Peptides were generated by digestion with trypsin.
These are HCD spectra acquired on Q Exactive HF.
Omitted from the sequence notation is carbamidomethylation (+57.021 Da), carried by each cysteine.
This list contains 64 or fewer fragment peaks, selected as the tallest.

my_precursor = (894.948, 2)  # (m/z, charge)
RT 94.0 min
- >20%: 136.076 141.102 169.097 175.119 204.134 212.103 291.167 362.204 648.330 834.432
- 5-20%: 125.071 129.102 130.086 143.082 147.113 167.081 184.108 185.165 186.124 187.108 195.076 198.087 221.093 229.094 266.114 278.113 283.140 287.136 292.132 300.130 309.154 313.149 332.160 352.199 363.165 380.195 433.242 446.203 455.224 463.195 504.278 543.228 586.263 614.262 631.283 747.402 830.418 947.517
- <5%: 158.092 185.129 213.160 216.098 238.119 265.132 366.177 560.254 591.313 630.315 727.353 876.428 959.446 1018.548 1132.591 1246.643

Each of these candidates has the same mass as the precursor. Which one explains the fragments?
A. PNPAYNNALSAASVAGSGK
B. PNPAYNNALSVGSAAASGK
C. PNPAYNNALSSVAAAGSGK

B, peptide PNPAYNNALSVGSAAASGK. Number of matched b and y ions: 12 for A, 17 for B and 12 for C.

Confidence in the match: 0.99
Peak identities: y1 = 147.113; y2 = 204.134; y3 = 291.167; y4 = 362.204; y5 = 433.242; y6 = 504.278; y7 = 591.313; y8 = 648.330; y9 = 747.402; y10 = 834.432; y11 = 947.517; y12 = 1018.548; y13 = 1132.591; y14 = 1246.643; b2 = 212.103; b3 = 309.154; b4 = 380.195; y1-18 = 129.102; y1-17 = 130.086; y2-18 = 186.124; y2-17 = 187.108; y8-18 = 630.315; b2-17 = 195.076; b3-17 = 292.132; b4-17 = 363.165; a2 = 184.108; a4 = 352.199; internal-PA-28 = 141.102; internal-AA = 143.082; internal-PA = 169.097; internal-AL = 185.129; internal-GSA-18 = 198.087; internal-GSA = 216.098; internal-NN = 229.094; internal-YN = 278.113; internal-NPA = 283.140; internal-GSAA = 287.136; internal-NNA = 300.130; internal-PAY = 332.160; internal-NPAY = 446.203; internal-AYNN = 463.195; internal-PAYNNA = 631.283; imm Y = 136.076